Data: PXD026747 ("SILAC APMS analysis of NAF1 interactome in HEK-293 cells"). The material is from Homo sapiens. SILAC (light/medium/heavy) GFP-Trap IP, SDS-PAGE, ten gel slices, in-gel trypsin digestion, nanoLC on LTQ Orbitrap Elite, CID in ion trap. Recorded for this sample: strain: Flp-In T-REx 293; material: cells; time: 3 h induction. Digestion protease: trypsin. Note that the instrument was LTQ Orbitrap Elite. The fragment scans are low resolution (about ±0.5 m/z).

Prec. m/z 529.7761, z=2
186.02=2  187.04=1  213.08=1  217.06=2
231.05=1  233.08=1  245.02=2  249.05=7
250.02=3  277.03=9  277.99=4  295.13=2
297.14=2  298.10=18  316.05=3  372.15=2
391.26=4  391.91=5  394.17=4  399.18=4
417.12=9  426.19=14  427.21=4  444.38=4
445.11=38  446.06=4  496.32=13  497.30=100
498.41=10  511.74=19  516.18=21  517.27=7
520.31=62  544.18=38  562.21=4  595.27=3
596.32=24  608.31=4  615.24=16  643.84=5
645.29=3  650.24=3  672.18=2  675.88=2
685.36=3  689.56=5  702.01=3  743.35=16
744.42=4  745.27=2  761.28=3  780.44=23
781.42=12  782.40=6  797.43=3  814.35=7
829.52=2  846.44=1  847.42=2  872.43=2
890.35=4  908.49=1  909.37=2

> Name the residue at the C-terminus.
K = lysine.

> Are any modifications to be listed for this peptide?
Yes, the peptide has a SILAC label on K9.

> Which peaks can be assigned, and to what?
y(4)++: 249.05
y(2): 298.10
b(3): 316.05
y(6)++: 372.15
y(3): 426.19
y(3) isotope: 427.21
b(4)-H2O: 445.11
b(4)-H2O isotope: 446.06
y(4): 497.30
y(4) isotope: 498.41
parent-H2O++: 520.31
b(5)-H2O: 544.18
b(5): 562.21
y(5): 596.32
b(6)-H2O: 615.24
y(6): 743.35
y(6) isotope: 744.42
b(7): 761.28
b(8)-H2O: 890.35

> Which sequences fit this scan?
EGEFVAQFK(+4)
Certainty: 99%
Next best: none found